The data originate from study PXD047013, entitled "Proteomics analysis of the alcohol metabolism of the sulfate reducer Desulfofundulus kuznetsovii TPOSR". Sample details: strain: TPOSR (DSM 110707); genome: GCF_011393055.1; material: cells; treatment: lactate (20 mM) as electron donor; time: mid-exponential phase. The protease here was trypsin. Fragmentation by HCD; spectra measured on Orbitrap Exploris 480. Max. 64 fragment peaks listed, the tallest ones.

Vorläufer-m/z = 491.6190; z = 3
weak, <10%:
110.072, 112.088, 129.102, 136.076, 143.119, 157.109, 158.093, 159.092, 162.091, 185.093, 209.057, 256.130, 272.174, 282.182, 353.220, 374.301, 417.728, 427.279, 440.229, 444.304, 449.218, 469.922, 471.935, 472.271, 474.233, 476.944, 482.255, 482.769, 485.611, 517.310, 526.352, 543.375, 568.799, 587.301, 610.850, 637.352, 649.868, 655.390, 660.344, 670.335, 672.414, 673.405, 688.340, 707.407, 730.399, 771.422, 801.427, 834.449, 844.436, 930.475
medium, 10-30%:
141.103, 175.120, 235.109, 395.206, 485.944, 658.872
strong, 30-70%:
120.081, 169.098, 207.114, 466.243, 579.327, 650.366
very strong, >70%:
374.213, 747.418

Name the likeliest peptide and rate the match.
RPGEFTLEVIRR, probability 0.99

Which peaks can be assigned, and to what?
112.088 imm(R-NH3), 120.081 imm(F), 157.109 y1-H2O, 158.093 y1-NH3, 175.120 y1, 427.279 y3-NH3, 440.229 b4, 444.304 y3, 485.611 parent-H2O+++, 485.944 parent-NH3+++, 517.310 y8++, 526.352 y4-NH3, 543.375 y4, 587.301 b5, 649.868 b11++, 650.366 y11-NH3++, 655.390 y5-NH3, 658.872 y11++, 660.344 a6, 670.335 b6-H2O, 672.414 y5, 688.340 b6, 801.427 b7, 930.475 b8

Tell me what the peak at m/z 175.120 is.
Peak m/z 175.120 -> y1: the last residue (R), charge 1+.

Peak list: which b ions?
b4, b5, b6, b7, b8 and b11.

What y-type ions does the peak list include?
y1, y3, y4, y5, y8 and y11.